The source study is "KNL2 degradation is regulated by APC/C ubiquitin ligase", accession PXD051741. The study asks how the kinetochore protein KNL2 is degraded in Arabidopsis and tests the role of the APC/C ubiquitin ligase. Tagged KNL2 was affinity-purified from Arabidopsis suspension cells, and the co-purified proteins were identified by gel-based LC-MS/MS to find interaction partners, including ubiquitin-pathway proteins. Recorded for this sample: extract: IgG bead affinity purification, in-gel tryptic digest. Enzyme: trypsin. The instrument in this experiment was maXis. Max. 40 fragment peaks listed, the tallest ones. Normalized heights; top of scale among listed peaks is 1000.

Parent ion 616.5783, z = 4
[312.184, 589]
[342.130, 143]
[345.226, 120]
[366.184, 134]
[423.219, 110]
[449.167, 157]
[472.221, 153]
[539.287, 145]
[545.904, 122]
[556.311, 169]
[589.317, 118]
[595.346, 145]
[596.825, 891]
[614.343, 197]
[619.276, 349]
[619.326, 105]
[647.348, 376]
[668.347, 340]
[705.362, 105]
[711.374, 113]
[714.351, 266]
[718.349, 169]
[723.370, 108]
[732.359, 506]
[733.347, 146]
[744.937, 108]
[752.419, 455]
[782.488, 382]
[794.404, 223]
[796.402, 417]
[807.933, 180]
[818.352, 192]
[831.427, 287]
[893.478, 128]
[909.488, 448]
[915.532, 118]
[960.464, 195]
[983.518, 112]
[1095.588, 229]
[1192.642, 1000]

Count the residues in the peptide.
21 residues long.

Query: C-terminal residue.
Residue: arginine (R).

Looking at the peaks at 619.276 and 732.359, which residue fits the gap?
Gap of 113.083 observed, consistent with residue mass 113.084 for leucine or isoleucine (L/I).

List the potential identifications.
  MKETEIVEPLTPSVLQNLEHR - 99%

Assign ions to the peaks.
ion	m/z
y5	668.347
y6	796.402
y7	909.488
y9	1095.588
y10	1192.642
y10++	596.825
y11++	647.348
y13++	752.419
b5	619.276
b6	732.359
b7	831.427
b8	960.464
y14-H2O++	807.933
b4-H2O	472.221
b6-H2O	714.351
int. PLTPSV	595.346

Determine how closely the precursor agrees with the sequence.
Taking 616.5783 as the calculated m/z, the error equals +0.1 ppm.

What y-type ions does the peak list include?
y5, y6, y7, y9, y10, y11 and y13.

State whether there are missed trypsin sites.
Yes, 1: after K2.

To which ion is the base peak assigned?
m/z 1192.642 is labelled y10, which refers to the last 10 residues (PSVLQNLEHR), charge 1+.